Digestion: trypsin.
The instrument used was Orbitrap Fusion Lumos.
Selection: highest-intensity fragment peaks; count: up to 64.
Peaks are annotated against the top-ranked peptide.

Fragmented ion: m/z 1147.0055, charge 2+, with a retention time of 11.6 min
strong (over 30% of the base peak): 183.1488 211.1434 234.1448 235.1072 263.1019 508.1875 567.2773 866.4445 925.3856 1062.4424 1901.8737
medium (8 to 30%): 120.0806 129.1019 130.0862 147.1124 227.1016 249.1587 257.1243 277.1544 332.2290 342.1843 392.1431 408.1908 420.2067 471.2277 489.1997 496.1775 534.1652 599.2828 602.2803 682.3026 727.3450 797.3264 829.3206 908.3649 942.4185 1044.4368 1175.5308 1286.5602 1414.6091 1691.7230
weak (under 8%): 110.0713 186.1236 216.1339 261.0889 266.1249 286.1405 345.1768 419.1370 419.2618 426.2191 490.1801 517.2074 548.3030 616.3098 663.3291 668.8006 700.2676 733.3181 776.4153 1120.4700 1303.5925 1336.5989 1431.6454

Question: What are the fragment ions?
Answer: 235.1072 (a2) | 1062.4424 (y9) | 263.1019 (b2) | 183.1488 (int. PI-CO) | 234.1448 (y2) | 1901.8737 (y16) | 211.1434 (int. PI) | 925.3856 (y8) | 567.2773 (y5) | 1175.5308 (y10) | 129.1019 (y1-H2O) | 908.3649 (y8-NH3) | 797.3264 (y7) | 392.1431 (b3) | 420.2067 (y4) | 727.3450 (int. PIMEQQ) | 1691.7230 (y14) | 342.1843 (int. PIM) | 1044.4368 (y9-H2O) | 682.3026 (y6) | 471.2277 (int. EPIM) | 942.4185 (y16-H2O²⁺) | 599.2828 (int. PIMEQ) | 489.1997 (b4) | 147.1124 (y1) | 496.1775 (int. HQDD) | 227.1016 (int. EP) | 120.0806 (immonium F) | 1414.6091 (y12-NH3) | 130.0862 (y1-NH3) | 257.1243 (int. QQ) | 602.2803 (b5) | 1286.5602 (y11-NH3) | 1431.6454 (y12) | 266.1249 (int. HQ) | 110.0713 (immonium H) | 517.2074 (int. MEQQ) | 261.0889 (int. ME) | 733.3181 (b6) | 216.1339 (y2-H2O) | 345.1768 (y3-H2O) | 1303.5925 (y11)

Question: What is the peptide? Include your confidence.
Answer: DFEPIMEQQIHQDDFGESK
Posterior probability: 99%

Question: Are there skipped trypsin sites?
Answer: Count: 0.

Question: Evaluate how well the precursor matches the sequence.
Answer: From the calculated m/z, 1147.0075, an error of -1.8 ppm follows.